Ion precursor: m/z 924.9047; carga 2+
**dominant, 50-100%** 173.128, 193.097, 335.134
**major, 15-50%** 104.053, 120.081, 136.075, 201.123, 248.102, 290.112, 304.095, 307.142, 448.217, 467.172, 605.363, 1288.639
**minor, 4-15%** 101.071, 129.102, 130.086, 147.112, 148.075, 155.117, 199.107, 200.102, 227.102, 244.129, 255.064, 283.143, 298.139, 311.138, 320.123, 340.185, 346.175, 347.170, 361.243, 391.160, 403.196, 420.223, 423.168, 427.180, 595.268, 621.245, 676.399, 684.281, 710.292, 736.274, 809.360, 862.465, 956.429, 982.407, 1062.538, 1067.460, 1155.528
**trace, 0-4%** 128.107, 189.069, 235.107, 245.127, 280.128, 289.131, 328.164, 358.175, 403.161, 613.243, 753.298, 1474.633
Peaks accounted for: none made
Putative peptide: not identified

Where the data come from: The sample comes from Rattus norvegicus. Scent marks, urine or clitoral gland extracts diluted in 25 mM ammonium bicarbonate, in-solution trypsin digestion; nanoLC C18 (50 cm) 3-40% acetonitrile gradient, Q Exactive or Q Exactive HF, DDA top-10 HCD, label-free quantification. Sample details: method: nanoLC-MS/MS, data-dependent acquisition, label-free. The digestion used trypsin.